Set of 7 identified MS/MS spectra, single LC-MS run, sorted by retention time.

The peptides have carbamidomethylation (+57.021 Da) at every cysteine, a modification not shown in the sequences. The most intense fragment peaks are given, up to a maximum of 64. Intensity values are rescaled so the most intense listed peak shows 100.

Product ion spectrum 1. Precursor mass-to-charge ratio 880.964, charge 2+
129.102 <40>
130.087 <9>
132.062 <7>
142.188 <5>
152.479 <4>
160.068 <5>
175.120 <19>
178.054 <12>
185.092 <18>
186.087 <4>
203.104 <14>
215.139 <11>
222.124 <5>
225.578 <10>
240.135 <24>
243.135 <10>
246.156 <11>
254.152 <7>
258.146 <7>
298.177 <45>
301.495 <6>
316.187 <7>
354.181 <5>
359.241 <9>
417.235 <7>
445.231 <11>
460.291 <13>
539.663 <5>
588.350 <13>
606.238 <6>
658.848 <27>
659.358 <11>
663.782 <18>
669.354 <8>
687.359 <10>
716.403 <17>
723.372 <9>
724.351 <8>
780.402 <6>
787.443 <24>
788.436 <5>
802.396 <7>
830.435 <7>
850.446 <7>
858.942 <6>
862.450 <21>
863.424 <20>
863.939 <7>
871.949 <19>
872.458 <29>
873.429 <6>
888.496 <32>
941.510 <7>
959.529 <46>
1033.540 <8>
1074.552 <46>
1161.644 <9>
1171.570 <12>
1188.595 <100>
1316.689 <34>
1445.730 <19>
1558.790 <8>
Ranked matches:
- TTLEKNDATAQQTLAR 0.99
Theoretical neutral mass: 1759.9064 Da; Order not shown by the fragments: none
Ions assigned:
129.102 <40> "?"
130.087 <9> "?"
132.062 <7> "?"
142.188 <5> "?"
152.479 <4> "?"
160.068 <5> "?"
175.120 <19> "y1"
178.054 <12> "?"
185.092 <18> "b2-H2O"
186.087 <4> "?"
203.104 <14> "b2"
215.139 <11> "internal TL"
222.124 <5> "?"
225.578 <10> "?"
240.135 <24> "internal EK-H2O"
243.135 <10> "internal LE"
246.156 <11> "y2"
254.152 <7> "?"
258.146 <7> "internal EK"
298.177 <45> "b3-H2O"
301.495 <6> "?"
316.187 <7> "b3"
354.181 <5> "?"
359.241 <9> "y3"
417.235 <7> "a4"
445.231 <11> "b4"
460.291 <13> "y4"
539.663 <5> "?"
588.350 <13> "y5"
606.238 <6> "?"
658.848 <27> "y12²⁺"
659.358 <11> "?"
663.782 <18> "?"
669.354 <8> "b6-H2O"
687.359 <10> "b6"
716.403 <17> "y6"
723.372 <9> "y13²⁺"
724.351 <8> "?"
780.402 <6> "?"
787.443 <24> "y7"
788.436 <5> "?"
802.396 <7> "b7"
830.435 <7> "y15²⁺"
850.446 <7> "?"
858.942 <6> "?"
862.450 <21> "?"
863.424 <20> "?"
863.939 <7> "?"
871.949 <19> "prec-H2O²⁺"
872.458 <29> "prec-NH3²⁺"
873.429 <6> "b8"
888.496 <32> "y8"
941.510 <7> "y9-H2O"
959.529 <46> "y9"
1033.540 <8> "?"
1074.552 <46> "y10"
1161.644 <9> "?"
1171.570 <12> "y11-NH3"
1188.595 <100> "y11"
1316.689 <34> "y12"
1445.730 <19> "y13"
1558.790 <8> "?"

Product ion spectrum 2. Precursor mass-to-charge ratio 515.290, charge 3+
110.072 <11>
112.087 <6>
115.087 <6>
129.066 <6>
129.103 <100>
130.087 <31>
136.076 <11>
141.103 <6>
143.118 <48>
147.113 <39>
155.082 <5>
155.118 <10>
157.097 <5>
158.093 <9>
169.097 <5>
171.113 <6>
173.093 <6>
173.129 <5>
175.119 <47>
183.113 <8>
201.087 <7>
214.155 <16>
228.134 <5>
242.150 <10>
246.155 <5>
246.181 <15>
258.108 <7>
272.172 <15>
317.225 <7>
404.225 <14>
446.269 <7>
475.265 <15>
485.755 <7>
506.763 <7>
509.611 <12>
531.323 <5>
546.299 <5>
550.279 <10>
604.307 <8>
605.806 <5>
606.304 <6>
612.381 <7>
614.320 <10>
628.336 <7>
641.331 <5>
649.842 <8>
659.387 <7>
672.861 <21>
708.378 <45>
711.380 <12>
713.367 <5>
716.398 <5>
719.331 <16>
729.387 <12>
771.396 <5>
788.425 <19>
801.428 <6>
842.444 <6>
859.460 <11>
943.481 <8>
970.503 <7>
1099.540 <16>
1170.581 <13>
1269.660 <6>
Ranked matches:
- KAGVDRETIQEAVK 0.90
Theoretical neutral mass: 1542.8366 Da; Order not shown by the fragments: G3-E11
Ions assigned:
110.072 <11> "?"
112.087 <6> "imm(R-NH3)"
115.087 <6> "?"
129.066 <6> "?"
129.103 <100> "y1-H2O"
130.087 <31> "y1-NH3"
136.076 <11> "?"
141.103 <6> "?"
143.118 <48> "?"
147.113 <39> "y1"
155.082 <5> "?"
155.118 <10> "?"
157.097 <5> "?"
158.093 <9> "?"
169.097 <5> "?"
171.113 <6> "?"
173.093 <6> "?"
173.129 <5> "?"
175.119 <47> "?"
183.113 <8> "b2-NH3"
201.087 <7> "?"
214.155 <16> "?"
228.134 <5> "internal AGV"
242.150 <10> "?"
246.155 <5> "?"
246.181 <15> "y2"
258.108 <7> "?"
272.172 <15> "?"
317.225 <7> "?"
404.225 <14> "?"
446.269 <7> "?"
475.265 <15> "?"
485.755 <7> "?"
506.763 <7> "?"
509.611 <12> "prec-NH3³⁺"
531.323 <5> "?"
546.299 <5> "?"
550.279 <10> "?"
604.307 <8> "?"
605.806 <5> "b11-NH3²⁺"
606.304 <6> "b11-NH3²⁺+i"
612.381 <7> "?"
614.320 <10> "b11²⁺"
628.336 <7> "?"
641.331 <5> "b12-NH3²⁺"
649.842 <8> "b12²⁺"
659.387 <7> "?"
672.861 <21> "y12²⁺"
708.378 <45> "y13²⁺"
711.380 <12> "?"
713.367 <5> "?"
716.398 <5> "?"
719.331 <16> "?"
729.387 <12> "?"
771.396 <5> "?"
788.425 <19> "?"
801.428 <6> "?"
842.444 <6> "?"
859.460 <11> "?"
943.481 <8> "?"
970.503 <7> "?"
1099.540 <16> "?"
1170.581 <13> "?"
1269.660 <6> "?"

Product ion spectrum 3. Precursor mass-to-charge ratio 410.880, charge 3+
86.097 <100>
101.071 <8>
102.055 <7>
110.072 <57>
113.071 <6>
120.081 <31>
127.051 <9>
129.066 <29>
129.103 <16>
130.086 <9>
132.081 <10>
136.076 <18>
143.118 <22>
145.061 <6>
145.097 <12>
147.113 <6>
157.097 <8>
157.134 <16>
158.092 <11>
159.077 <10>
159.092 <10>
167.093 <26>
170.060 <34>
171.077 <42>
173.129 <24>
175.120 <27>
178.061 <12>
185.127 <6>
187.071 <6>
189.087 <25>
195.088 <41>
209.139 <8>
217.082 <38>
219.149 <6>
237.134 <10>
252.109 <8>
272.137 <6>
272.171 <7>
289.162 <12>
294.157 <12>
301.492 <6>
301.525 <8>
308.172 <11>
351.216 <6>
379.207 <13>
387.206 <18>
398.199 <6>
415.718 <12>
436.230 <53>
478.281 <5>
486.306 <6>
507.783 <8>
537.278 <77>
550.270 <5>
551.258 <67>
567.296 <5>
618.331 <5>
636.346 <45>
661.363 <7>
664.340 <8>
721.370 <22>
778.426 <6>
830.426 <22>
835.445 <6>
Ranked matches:
- TDALGHVTFGGR 0.99
Theoretical neutral mass: 1229.6153 Da; Order not shown by the fragments: T1-D2, A3-L4
Ions assigned:
86.097 <100> "imm(L/I)"
101.071 <8> "?"
102.055 <7> "?"
110.072 <57> "imm(H)"
113.071 <6> "?"
120.081 <31> "imm(F)"
127.051 <9> "?"
129.066 <29> "?"
129.103 <16> "?"
130.086 <9> "?"
132.081 <10> "?"
136.076 <18> "?"
143.118 <22> "?"
145.061 <6> "?"
145.097 <12> "?"
147.113 <6> "?"
157.097 <8> "?"
157.134 <16> "internal AL-CO"
158.092 <11> "y1-NH3"
159.077 <10> "internal DA-CO"
159.092 <10> "?"
167.093 <26> "internal GH-CO"
170.060 <34> "?"
171.077 <42> "?"
173.129 <24> "?"
175.120 <27> "y1"
178.061 <12> "?"
185.127 <6> "internal AL"
187.071 <6> "internal DA"
189.087 <25> "a2"
195.088 <41> "internal GH"
209.139 <8> "internal HV-CO"
217.082 <38> "b2"
219.149 <6> "?"
237.134 <10> "internal HV"
252.109 <8> "?"
272.137 <6> "y3-NH3"
272.171 <7> "?"
289.162 <12> "y3"
294.157 <12> "internal GHV"
301.492 <6> "?"
301.525 <8> "?"
308.172 <11> "internal LGH"
351.216 <6> "?"
379.207 <13> "internal ALGH"
387.206 <18> "y7²⁺"
398.199 <6> "b8²⁺"
415.718 <12> "y8²⁺"
436.230 <53> "y4"
478.281 <5> "?"
486.306 <6> "?"
507.783 <8> "?"
537.278 <77> "y5"
550.270 <5> "?"
551.258 <67> "?"
567.296 <5> "?"
618.331 <5> "y6-H2O"
636.346 <45> "y6"
661.363 <7> "?"
664.340 <8> "?"
721.370 <22> "?"
778.426 <6> "?"
830.426 <22> "y8"
835.445 <6> "?"

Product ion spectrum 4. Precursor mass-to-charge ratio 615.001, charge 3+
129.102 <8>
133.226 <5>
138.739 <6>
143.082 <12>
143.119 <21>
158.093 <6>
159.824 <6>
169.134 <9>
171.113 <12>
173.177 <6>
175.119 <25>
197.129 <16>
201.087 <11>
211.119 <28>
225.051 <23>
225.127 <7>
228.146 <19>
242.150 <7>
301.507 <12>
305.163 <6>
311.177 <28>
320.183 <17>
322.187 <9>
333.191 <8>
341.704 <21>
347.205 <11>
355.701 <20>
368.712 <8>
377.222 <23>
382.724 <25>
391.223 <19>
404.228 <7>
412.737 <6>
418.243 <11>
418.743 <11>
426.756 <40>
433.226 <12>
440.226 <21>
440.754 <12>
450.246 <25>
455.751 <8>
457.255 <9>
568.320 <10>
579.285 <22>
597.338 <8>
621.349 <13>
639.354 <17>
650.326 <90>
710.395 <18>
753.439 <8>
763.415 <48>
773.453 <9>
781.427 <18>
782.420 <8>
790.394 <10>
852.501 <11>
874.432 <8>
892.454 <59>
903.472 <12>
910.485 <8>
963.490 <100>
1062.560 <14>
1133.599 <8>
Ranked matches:
- ARPDKAAAVAELAEQFR 0.99
Theoretical neutral mass: 1841.9748 Da; Order not shown by the fragments: A1-R2, P3-D4
Ions assigned:
129.102 <8> "?"
133.226 <5> "?"
138.739 <6> "?"
143.082 <12> "internal AA"
143.119 <21> "internal AV-CO"
158.093 <6> "y1-NH3"
159.824 <6> "?"
169.134 <9> "?"
171.113 <12> "internal AV"
173.177 <6> "?"
175.119 <25> "y1"
197.129 <16> "?"
201.087 <11> "internal AE"
211.119 <28> "b2-NH3"
225.051 <23> "?"
225.127 <7> "?"
228.146 <19> "b2"
242.150 <7> "internal AAV"
301.507 <12> "?"
305.163 <6> "y2-NH3"
311.177 <28> "b6-H2O²⁺"
320.183 <17> "b6²⁺"
322.187 <9> "y2"
333.191 <8> "?"
341.704 <21> "?"
347.205 <11> "?"
355.701 <20> "b7²⁺"
368.712 <8> "?"
377.222 <23> "?"
382.724 <25> "?"
391.223 <19> "b8²⁺"
404.228 <7> "?"
412.737 <6> "?"
418.243 <11> "?"
418.743 <11> "?"
426.756 <40> "?"
433.226 <12> "?"
440.226 <21> "b4"
440.754 <12> "b9²⁺"
450.246 <25> "y3"
455.751 <8> "?"
457.255 <9> "?"
568.320 <10> "b5"
579.285 <22> "y4"
597.338 <8> "b12²⁺"
621.349 <13> "b6-H2O"
639.354 <17> "b6"
650.326 <90> "y5"
710.395 <18> "b7"
753.439 <8> "a8"
763.415 <48> "y6"
773.453 <9> "?"
781.427 <18> "b8"
782.420 <8> "?"
790.394 <10> "?"
852.501 <11> "?"
874.432 <8> "?"
892.454 <59> "y7"
903.472 <12> "?"
910.485 <8> "?"
963.490 <100> "y8"
1062.560 <14> "y9"
1133.599 <8> "y10"

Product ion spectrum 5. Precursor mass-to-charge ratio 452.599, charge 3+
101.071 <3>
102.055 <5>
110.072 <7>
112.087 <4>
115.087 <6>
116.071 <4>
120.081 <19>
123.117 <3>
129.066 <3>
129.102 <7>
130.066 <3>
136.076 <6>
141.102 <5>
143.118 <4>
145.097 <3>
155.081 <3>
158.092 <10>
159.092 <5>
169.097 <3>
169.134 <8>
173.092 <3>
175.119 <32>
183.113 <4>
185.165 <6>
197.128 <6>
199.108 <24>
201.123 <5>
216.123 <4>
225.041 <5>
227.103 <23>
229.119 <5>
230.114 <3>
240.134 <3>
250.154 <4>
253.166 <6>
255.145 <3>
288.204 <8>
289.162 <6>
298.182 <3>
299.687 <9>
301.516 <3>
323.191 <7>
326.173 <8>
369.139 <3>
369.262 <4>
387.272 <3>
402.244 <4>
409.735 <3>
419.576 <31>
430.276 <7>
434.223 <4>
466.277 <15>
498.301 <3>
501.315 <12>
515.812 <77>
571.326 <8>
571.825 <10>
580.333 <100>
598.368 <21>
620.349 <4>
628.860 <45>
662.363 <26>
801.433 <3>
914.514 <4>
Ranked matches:
- VPEVLRPYLGGR 0.99
Theoretical neutral mass: 1354.7721 Da; Order not shown by the fragments: P7-Y8
Ions assigned:
101.071 <3> "?"
102.055 <5> "imm(E)"
110.072 <7> "?"
112.087 <4> "imm(R-NH3)"
115.087 <6> "?"
116.071 <4> "?"
120.081 <19> "?"
123.117 <3> "?"
129.066 <3> "?"
129.102 <7> "?"
130.066 <3> "?"
136.076 <6> "imm(Y)"
141.102 <5> "?"
143.118 <4> "?"
145.097 <3> "?"
155.081 <3> "?"
158.092 <10> "y1-NH3"
159.092 <5> "?"
169.097 <3> "?"
169.134 <8> "a2"
173.092 <3> "?"
175.119 <32> "y1"
183.113 <4> "?"
185.165 <6> "?"
197.128 <6> "b2"
199.108 <24> "internal PE-CO"
201.123 <5> "internal EV-CO"
216.123 <4> "?"
225.041 <5> "?"
227.103 <23> "internal PE"
229.119 <5> "internal EV"
230.114 <3> "?"
240.134 <3> "?"
250.154 <4> "?"
253.166 <6> "?"
255.145 <3> "?"
288.204 <8> "?"
289.162 <6> "y3"
298.182 <3> "?"
299.687 <9> "?"
301.516 <3> "?"
323.191 <7> "?"
326.173 <8> "b3"
369.139 <3> "?"
369.262 <4> "internal VLR"
387.272 <3> "?"
402.244 <4> "y4"
409.735 <3> "y7²⁺"
419.576 <31> "y11³⁺"
430.276 <7> "?"
434.223 <4> "?"
466.277 <15> "y8²⁺"
498.301 <3> "internal EVLR"
501.315 <12> "?"
515.812 <77> "y9²⁺"
571.326 <8> "y10-H2O²⁺"
571.825 <10> "y10-NH3²⁺"
580.333 <100> "y10²⁺"
598.368 <21> "?"
620.349 <4> "y11-NH3²⁺"
628.860 <45> "y11²⁺"
662.363 <26> "y6"
801.433 <3> "y7-NH3"
914.514 <4> "y8-NH3"

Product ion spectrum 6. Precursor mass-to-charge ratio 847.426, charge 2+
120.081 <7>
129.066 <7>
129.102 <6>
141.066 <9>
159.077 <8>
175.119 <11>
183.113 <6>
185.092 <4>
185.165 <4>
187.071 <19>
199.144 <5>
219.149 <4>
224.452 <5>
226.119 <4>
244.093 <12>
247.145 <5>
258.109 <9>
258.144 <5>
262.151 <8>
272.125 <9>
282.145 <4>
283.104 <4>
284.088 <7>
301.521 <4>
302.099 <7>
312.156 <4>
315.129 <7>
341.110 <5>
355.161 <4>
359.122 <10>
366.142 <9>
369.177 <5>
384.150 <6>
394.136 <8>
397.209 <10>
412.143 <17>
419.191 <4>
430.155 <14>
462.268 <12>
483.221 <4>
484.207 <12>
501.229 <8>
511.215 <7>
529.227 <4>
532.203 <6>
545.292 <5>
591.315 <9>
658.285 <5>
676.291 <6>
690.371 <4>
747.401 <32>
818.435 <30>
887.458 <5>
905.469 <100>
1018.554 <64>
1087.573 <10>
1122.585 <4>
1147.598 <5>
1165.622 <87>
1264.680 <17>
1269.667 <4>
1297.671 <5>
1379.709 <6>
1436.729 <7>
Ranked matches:
- AGEGDVFISAGVETVSR 0.99
Theoretical neutral mass: 1692.8319 Da; Order not shown by the fragments: A1-G2, T14-V15
Ions assigned:
120.081 <7> "imm(F)"
129.066 <7> "b2"
129.102 <6> "?"
141.066 <9> "internal SA-H2O"
159.077 <8> "internal SA"
175.119 <11> "y1"
183.113 <6> "?"
185.092 <4> "?"
185.165 <4> "?"
187.071 <19> "internal GE"
199.144 <5> "?"
219.149 <4> "internal VF-CO"
224.452 <5> "?"
226.119 <4> "?"
244.093 <12> "internal GEG"
247.145 <5> "internal VF"
258.109 <9> "b3"
258.144 <5> "?"
262.151 <8> "y2"
272.125 <9> "internal GDV"
282.145 <4> "?"
283.104 <4> "?"
284.088 <7> "internal EGD-H2O"
301.521 <4> "?"
302.099 <7> "internal EGD"
312.156 <4> "?"
315.129 <7> "b4"
341.110 <5> "?"
355.161 <4> "?"
359.122 <10> "internal GEGD"
366.142 <9> "?"
369.177 <5> "?"
384.150 <6> "?"
394.136 <8> "?"
397.209 <10> "?"
412.143 <17> "b5-H2O"
419.191 <4> "internal GDVF"
430.155 <14> "b5"
462.268 <12> "y4"
483.221 <4> "?"
484.207 <12> "?"
501.229 <8> "a6"
511.215 <7> "b6-H2O"
529.227 <4> "b6"
532.203 <6> "?"
545.292 <5> "?"
591.315 <9> "y5"
658.285 <5> "b7-H2O"
676.291 <6> "b7"
690.371 <4> "y6"
747.401 <32> "y7"
818.435 <30> "y8"
887.458 <5> "y9-H2O"
905.469 <100> "y9"
1018.554 <64> "y10"
1087.573 <10> "?"
1122.585 <4> "?"
1147.598 <5> "y11-H2O"
1165.622 <87> "y11"
1264.680 <17> "y12"
1269.667 <4> "?"
1297.671 <5> "?"
1379.709 <6> "y13"
1436.729 <7> "y14"

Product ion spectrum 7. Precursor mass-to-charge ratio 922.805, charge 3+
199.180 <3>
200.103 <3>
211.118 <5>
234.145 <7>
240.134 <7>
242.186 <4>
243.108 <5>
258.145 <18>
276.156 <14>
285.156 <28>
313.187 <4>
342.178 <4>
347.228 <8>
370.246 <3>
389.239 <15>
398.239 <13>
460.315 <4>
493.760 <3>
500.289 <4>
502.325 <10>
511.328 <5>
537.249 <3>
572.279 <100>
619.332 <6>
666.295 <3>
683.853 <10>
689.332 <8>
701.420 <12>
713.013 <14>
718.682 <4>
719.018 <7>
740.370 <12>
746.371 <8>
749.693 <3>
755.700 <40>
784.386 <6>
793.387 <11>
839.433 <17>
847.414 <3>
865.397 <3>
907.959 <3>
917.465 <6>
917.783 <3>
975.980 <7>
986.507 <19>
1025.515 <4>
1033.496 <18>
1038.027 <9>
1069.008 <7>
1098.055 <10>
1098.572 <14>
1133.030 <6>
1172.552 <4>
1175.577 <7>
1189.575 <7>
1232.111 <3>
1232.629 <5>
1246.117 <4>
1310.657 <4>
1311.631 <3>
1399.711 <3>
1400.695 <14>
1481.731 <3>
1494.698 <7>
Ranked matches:
- ARATGDPAVFWLDEGRAHDAQLIEK 0.99
Theoretical neutral mass: 2765.3885 Da; Order not shown by the fragments: A1-D6, P7-A8, W11-L12, G15-H18
Ions assigned:
199.180 <3> "?"
200.103 <3> "internal AQ"
211.118 <5> "b2-NH3"
234.145 <7> "?"
240.134 <7> "?"
242.186 <4> "?"
243.108 <5> "?"
258.145 <18> "y2-H2O"
276.156 <14> "y2"
285.156 <28> "?"
313.187 <4> "internal AQL"
342.178 <4> "?"
347.228 <8> "?"
370.246 <3> "?"
389.239 <15> "y3"
398.239 <13> "?"
460.315 <4> "?"
493.760 <3> "b10²⁺"
500.289 <4> "?"
502.325 <10> "y4"
511.328 <5> "?"
537.249 <3> "?"
572.279 <100> "b6"
619.332 <6> "y11²⁺"
666.295 <3> "?"
683.853 <10> "y12²⁺"
689.332 <8> "?"
701.420 <12> "y6"
713.013 <14> "?"
718.682 <4> "?"
719.018 <7> "?"
740.370 <12> "b8"
746.371 <8> "?"
749.693 <3> "?"
755.700 <40> "?"
784.386 <6> "?"
793.387 <11> "?"
839.433 <17> "b9"
847.414 <3> "?"
865.397 <3> "?"
907.959 <3> "?"
917.465 <6> "?"
917.783 <3> "?"
975.980 <7> "b18²⁺"
986.507 <19> "b10"
1025.515 <4> "?"
1033.496 <18> "b19²⁺"
1038.027 <9> "?"
1069.008 <7> "b20²⁺"
1098.055 <10> "y19²⁺"
1098.572 <14> "?"
1133.030 <6> "b21²⁺"
1172.552 <4> "?"
1175.577 <7> "y21-NH3²⁺"
1189.575 <7> "b22²⁺"
1232.111 <3> "?"
1232.629 <5> "?"
1246.117 <4> "b23²⁺"
1310.657 <4> "b24²⁺"
1311.631 <3> "?"
1399.711 <3> "?"
1400.695 <14> "b13"
1481.731 <3> "y13"
1494.698 <7> "?"

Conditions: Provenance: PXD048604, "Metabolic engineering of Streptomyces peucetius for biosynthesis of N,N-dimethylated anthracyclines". organism=Streptomyces peucetius subsp. caesius. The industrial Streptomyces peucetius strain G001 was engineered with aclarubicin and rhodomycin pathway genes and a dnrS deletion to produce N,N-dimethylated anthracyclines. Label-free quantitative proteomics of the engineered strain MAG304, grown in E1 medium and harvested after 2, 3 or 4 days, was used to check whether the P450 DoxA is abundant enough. Cleaved with trypsin. MS instrument: Q Exactive HF | fragmentation: HCD.